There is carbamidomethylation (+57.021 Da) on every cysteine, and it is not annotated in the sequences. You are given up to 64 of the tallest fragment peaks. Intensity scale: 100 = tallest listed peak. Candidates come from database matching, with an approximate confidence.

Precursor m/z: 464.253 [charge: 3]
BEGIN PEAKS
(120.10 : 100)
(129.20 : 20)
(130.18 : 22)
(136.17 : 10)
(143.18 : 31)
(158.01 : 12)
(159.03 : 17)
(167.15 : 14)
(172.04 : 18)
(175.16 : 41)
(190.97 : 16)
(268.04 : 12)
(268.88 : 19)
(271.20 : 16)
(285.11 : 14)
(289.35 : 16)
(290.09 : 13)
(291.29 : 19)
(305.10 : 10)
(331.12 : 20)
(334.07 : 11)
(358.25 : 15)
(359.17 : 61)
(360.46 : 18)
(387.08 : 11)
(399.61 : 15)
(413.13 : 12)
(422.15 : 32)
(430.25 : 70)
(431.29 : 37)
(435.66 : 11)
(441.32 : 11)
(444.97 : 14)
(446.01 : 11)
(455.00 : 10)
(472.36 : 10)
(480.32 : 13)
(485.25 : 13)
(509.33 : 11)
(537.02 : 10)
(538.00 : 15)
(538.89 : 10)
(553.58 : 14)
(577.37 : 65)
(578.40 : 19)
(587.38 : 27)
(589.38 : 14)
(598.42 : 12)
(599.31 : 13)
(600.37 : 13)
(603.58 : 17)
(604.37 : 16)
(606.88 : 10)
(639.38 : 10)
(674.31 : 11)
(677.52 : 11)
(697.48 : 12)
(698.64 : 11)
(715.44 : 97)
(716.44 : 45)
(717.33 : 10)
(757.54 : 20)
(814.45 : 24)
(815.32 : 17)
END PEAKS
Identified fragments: [(175.16, "y1 +R"), (359.17, "y3 +AI"), (430.25, "y4 +A"), (577.37, "y5 +F"), (289.35, "y5²⁺"), (639.38, "y12²⁺"), (715.44, "b7"), (358.25, "b7²⁺"), (814.45, "b8 +V"), (271.20, "y2-NH3"), (120.10, "imm(F)"), (578.40, "y5 isotope"), (716.44, "b7 isotope")]
Interpretation: IRESGGDVFAAIR [0.99]
PTMs: none | Explained intensity: 43% | Backbone bonds with an ion: 6 of 12 | Protein's organism: Methylorubrum extorquens | Measured neutral mass: 1389.737 Da | Order not shown by the fragments: R2-D7, A11-I12

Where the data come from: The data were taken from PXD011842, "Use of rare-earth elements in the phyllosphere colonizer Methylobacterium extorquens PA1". Sample organism: Methylorubrum extorquens PA1. For digestion, trypsin was used. Measured on Orbitrap Fusion (HCD). Fragment m/z values are accurate only to about 0.5.